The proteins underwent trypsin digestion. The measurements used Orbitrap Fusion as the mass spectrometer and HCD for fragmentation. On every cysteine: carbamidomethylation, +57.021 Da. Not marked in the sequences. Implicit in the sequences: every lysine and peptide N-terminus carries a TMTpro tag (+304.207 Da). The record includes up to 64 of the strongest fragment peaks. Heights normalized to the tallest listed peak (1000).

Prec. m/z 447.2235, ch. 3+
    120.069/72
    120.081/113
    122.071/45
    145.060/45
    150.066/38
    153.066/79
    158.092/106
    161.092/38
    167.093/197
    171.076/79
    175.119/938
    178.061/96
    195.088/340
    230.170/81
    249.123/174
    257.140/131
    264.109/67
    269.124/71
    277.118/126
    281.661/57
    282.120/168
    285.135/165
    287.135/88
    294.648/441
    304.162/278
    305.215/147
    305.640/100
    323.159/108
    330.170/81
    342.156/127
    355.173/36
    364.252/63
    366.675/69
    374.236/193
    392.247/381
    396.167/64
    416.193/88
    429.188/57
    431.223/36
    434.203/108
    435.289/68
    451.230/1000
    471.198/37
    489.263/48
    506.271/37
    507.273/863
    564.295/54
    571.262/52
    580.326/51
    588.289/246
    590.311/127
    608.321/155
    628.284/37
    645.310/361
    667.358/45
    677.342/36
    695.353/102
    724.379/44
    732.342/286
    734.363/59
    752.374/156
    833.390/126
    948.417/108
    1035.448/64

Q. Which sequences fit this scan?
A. SDTSGHFER
Probability: 99%
Close rivals: -

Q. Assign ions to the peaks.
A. 120.081: immonium F | 145.060: int. SG | 158.092: y1-NH3 | 167.093: int. GH-CO | 175.119: y1 | 195.088: int. GH | 249.123: int. FE-CO | 257.140: int. HF-CO | 264.109: int. SGH-H2O | 277.118: int. FE | 282.120: int. SGH | 285.135: int. HF | 287.135: y2-NH3 | 294.648: y4(2+) | 304.162: y2 | 305.215: cleaved tag | 323.159: y5(2+) | 342.156: int. GHF | 364.252: a1 | 366.675: y6(2+) | 392.247: b1 | 429.188: int. SGHF | 434.203: y3-NH3 | 451.230: y3 | 471.198: int. GHFE | 489.263: b2-H2O | 507.273: b2 | 571.262: y4-NH3 | 580.326: a3 | 588.289: y4 | 590.311: b3-H2O | 608.321: b3 | 628.284: y5-NH3 | 645.310: y5 | 667.358: a4 | 677.342: b4-H2O | 695.353: b4 | 724.379: a5 | 732.342: y6 | 734.363: b5-H2O | 752.374: b5 | 833.390: y7 | 948.417: y8

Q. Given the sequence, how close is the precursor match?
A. A theoretical m/z of 447.2236 puts the error at -0.2 ppm.

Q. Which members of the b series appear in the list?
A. b1, b2, b3, b4 and b5.

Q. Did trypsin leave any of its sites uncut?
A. Missed cleavages: none.

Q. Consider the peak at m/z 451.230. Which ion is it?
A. The signal at m/z 451.230 corresponds to y3, namely the last 3 residues (FER), charge 1+.